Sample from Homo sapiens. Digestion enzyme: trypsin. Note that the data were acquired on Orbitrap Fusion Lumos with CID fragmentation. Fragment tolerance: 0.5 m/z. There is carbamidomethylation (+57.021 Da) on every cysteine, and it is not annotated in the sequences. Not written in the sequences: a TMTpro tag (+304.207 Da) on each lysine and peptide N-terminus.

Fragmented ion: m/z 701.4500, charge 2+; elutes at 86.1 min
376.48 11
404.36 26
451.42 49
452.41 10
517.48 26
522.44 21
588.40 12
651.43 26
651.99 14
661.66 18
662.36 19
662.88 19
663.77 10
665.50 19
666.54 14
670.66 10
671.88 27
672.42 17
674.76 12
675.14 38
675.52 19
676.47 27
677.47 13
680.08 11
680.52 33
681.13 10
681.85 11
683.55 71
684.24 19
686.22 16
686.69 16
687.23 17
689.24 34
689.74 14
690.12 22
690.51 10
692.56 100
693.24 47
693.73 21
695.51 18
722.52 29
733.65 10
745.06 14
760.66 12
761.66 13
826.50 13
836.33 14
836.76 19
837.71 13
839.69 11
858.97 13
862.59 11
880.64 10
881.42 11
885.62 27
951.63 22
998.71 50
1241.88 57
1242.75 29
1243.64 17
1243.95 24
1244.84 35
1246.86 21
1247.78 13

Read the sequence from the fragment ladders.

Precursor record: m/z 701.4500 | charge 2+ | neutral mass 1400.885 Da.

Series: y; read from: C-terminus; start: water plus a proton (19.018):
y1 451.42: +432.40 = K(+304.21)
y2 522.44: +71.02 = A
y4 722.52: +200.08 = tentatively A + E, or L/I + S, or T + V, order unknown
y5 885.62: +163.10 = Y
y6 998.71: +113.09 = L/I
MH+ - last y ion: 403.18 = V with the terminal +304.21

Series: b; read from: N-terminus; start: a proton (1.007):
b1 404.36: +403.35 = V with the terminal +304.21
b2 517.48: +113.12 = L/I
b3 680.52: +163.04 = Y
b5 880.64: +200.12 = tentatively A + E, or L/I + S, or T + V, order unknown
b6 951.63: +70.99 = A
From the last b ion up to MH+ less water: 432.25 = K(+304.21)

The steps fix VLY(200.12 Da)AK, where a mass stands for residues that they leave open. Read L as L or I.

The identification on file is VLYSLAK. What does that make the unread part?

200.12 = SL (calculated 200.116)
Total: 1400.889 Da calculated, 1400.885 Da from the precursor.

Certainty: 95%
What each peak is: 404.36 is b1, 451.42 is y1, 452.41 is y1 M+1, 517.48 is b2, 522.44 is y2, 680.52 is b3, 692.56 is parent-H2O++, 722.52 is y4, 862.59 is b5-H2O, 880.64 is b5, 885.62 is y5, 951.63 is b6, 998.71 is y6